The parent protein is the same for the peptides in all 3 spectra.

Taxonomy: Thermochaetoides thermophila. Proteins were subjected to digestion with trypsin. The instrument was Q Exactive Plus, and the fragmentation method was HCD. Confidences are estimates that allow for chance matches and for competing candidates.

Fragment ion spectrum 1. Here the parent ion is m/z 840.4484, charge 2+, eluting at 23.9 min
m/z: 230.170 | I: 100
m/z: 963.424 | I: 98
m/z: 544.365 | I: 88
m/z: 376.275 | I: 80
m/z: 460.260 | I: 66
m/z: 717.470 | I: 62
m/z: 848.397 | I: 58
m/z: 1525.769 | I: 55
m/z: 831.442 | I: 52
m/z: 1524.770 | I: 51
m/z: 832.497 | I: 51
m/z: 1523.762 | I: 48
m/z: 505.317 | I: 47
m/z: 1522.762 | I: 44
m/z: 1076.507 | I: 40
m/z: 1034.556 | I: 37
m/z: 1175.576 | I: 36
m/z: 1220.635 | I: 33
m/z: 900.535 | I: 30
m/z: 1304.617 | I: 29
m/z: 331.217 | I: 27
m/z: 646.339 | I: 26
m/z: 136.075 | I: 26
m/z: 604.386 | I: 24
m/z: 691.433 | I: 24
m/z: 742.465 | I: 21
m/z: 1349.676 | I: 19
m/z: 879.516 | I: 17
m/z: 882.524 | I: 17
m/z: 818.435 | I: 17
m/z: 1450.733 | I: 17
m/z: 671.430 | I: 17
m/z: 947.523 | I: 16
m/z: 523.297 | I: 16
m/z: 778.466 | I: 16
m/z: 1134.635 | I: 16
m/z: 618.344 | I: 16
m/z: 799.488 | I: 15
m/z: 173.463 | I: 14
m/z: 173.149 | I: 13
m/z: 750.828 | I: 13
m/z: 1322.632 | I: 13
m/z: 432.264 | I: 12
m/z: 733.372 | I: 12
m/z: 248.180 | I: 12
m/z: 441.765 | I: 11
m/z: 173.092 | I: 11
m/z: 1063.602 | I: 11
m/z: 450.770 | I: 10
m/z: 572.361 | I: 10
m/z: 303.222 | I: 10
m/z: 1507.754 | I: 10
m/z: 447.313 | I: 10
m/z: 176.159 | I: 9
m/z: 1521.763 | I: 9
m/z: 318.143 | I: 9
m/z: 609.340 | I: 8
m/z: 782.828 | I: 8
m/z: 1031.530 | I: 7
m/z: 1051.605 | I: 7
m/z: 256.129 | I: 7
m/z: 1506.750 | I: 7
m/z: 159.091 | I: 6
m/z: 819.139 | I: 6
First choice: [TMT6plex]-TEWSDDLVEK[TMT6plex] (confidence 99%)
Ion assignments:
159.091 immonium W
230.170 cleaved tag
303.222 a1
331.217 b1
376.275 y1
432.264 a2
460.260 b2
505.317 y2
604.386 y3
618.344 a3
646.339 b3
717.470 y4
733.372 b4
831.442 precursor-H2O++
832.497 y5
848.397 b5
947.523 y6
963.424 b6
1034.556 y7
1076.507 b7
1175.576 b8
1220.635 y8
1304.617 b9
1349.676 y9

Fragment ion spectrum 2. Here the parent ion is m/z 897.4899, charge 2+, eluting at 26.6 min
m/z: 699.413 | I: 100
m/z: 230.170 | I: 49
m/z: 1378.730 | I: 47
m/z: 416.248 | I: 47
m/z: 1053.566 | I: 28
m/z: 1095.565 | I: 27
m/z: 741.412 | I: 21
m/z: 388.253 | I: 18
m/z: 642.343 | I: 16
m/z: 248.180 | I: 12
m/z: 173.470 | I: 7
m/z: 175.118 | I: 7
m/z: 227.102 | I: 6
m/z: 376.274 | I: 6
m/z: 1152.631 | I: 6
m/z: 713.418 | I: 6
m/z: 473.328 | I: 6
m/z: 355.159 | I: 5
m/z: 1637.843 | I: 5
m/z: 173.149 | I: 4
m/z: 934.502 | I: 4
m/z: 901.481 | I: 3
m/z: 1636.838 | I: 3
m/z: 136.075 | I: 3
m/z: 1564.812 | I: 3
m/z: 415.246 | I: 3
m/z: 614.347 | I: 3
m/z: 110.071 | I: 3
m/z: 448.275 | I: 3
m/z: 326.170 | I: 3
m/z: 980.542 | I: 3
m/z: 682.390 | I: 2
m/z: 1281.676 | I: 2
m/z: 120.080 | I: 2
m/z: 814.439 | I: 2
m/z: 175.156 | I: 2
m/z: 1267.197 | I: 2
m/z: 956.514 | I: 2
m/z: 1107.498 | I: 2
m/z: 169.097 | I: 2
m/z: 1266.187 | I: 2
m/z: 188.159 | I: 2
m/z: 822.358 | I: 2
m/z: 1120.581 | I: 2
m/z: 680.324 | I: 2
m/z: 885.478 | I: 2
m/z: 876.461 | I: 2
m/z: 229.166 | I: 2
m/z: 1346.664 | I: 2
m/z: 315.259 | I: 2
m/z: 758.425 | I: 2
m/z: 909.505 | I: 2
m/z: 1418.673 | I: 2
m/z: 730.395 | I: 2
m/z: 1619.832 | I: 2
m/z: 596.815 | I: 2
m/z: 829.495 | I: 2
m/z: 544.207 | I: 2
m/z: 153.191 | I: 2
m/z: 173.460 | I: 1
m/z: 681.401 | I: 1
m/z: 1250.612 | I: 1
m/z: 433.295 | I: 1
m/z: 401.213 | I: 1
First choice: [TMT6plex]-WPEVPAADPALTAAR (confidence 99%)
Ion assignments:
169.097 internal-PA
175.118 y1
227.102 internal-PE
230.170 cleaved tag
326.170 internal-PEV
355.159 internal-PAAD
388.253 a1
401.213 y4-NH3
416.248 b1
614.347 a3
642.343 b3
681.401 y7-H2O
682.390 y7-NH3
699.413 y7
713.418 a4
741.412 b4
814.439 y8
885.478 y9
909.505 b6
956.514 y10
980.542 b7
1053.566 y11
1095.565 b8
1152.631 y12
1281.676 y13
1378.730 y14

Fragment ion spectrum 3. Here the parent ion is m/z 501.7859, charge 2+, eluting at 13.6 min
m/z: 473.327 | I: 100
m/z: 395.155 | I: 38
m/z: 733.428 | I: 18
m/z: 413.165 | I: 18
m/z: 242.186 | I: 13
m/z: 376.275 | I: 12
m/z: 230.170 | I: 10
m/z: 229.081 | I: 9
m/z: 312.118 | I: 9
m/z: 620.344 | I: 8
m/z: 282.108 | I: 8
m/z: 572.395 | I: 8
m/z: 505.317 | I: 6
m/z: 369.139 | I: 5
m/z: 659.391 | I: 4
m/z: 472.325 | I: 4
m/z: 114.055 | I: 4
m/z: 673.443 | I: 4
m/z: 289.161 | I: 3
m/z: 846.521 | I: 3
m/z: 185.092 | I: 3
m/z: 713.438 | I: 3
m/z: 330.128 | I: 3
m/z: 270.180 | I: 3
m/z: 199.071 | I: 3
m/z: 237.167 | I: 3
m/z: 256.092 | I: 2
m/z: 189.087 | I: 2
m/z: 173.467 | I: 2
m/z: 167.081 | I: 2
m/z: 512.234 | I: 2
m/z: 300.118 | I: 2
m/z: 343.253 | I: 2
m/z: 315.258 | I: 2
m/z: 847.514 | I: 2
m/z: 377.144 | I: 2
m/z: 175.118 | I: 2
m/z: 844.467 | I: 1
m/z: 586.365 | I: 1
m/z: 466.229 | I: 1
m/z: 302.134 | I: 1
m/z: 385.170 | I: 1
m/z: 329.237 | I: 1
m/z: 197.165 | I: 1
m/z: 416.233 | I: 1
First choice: [Acetyl]-ADTTVPK[TMT6plex] (confidence 99%)
Ion assignments:
114.055 b1
229.081 b2
230.170 cleaved tag
302.134 a3
312.118 b3-H2O
330.128 b3
376.275 y1
413.165 b4-H2O
473.327 y2
512.234 b5-H2O
572.395 y3
673.443 y4

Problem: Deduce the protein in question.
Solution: leucine--tRNA ligase (CTHT_0015400, G0S1Z5, Chaetomium thermophilum).

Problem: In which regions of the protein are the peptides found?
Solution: ADTTVPK (2-8), TEWSDDLVEK (677-686), WPEVPAADPALTAAR (925-939).

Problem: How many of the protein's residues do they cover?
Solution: Residues covered: 32; residues in the protein: 1121; coverage: 3%.